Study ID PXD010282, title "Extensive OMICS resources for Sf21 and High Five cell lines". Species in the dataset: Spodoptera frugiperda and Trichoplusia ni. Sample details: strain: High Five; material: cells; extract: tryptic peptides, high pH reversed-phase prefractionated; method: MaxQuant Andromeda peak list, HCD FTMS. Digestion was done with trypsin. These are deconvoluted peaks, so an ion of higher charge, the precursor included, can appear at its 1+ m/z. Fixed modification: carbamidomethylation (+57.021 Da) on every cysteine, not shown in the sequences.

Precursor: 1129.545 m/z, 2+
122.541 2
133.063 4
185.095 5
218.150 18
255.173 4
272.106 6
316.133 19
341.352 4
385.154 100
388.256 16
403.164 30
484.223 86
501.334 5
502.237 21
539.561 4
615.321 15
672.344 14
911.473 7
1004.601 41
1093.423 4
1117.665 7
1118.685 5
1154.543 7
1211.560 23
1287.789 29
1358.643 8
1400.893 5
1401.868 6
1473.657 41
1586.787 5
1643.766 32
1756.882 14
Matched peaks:
m/z 218.150: y2
m/z 388.256: y4
m/z 501.334: y5
m/z 911.473: y8
m/z 1154.543: y10
m/z 1211.560: y11
m/z 1358.643: y12
m/z 1473.657: y13
m/z 1643.766: y15
m/z 1756.882: y16
m/z 185.095: b2
m/z 316.133: b3
m/z 403.164: b4
m/z 502.237: b5
m/z 615.321: b6
m/z 672.344: b7
m/z 385.154: b4-H2O
m/z 484.223: b5-H2O
Putative peptide: (ac)-AAMSVIGIDFGNESCYIAVAK
Est. probability: 99%
Other candidates: n/a
PTMs: acetylation on the N-terminus
Bond coverage: 14 of 20
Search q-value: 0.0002
Precursor neutral mass: 2257.075 Da
Order not fixed by the main ion series: A1-A2, N12-E13, S14-Y16, A18-V19, A20-K21